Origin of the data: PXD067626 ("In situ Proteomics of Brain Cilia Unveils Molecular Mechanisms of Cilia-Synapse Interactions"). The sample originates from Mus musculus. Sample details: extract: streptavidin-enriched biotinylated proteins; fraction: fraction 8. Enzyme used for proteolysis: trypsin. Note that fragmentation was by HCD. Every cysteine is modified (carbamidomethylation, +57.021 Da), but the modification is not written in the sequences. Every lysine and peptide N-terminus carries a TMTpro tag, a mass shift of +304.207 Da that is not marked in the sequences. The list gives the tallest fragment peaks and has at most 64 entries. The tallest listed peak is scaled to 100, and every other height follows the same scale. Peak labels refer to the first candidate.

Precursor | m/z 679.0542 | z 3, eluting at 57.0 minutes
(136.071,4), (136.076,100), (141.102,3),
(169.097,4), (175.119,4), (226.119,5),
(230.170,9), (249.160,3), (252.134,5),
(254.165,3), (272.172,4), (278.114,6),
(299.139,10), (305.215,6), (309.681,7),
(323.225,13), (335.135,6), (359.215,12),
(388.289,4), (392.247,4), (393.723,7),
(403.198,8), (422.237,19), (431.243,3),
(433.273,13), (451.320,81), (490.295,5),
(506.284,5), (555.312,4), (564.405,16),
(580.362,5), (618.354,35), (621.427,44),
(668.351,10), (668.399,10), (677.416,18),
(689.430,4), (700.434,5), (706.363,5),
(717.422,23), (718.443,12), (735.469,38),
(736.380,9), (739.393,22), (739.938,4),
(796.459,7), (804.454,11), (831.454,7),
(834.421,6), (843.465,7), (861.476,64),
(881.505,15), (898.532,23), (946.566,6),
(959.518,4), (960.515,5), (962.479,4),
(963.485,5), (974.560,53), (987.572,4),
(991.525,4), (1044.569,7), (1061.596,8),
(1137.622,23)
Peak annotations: 136.076 (immonium Y), 278.114 (int. YN), 305.215 (intact tag), 335.135 (int. YNG), 433.273 (b1), 451.320 (y1), 490.295 (b2), 564.405 (y2), 618.354 (b3), 621.427 (y3), 689.430 (a4), 717.422 (b4), 718.443 (y4-NH3), 735.469 (y4), 804.454 (b5), 843.465 (b6-H2O), 861.476 (b6), 881.505 (y5-NH3), 898.532 (y5), 946.566 (a7), 974.560 (b7), 1044.569 (y6-NH3), 1061.596 (y6), 1137.622 (b8)
Interpretation: QGQVSGLYYNGLK (very high)
Modifications: only the fixed ones | Chemical formula: C80[13C]14H149N19[15N]4O26 | Matched intensity: 69% | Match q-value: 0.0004 | Measured neutral mass: 2034.141 Da | Specificity: one end was not made by the enzyme | Stretches of unproven order: none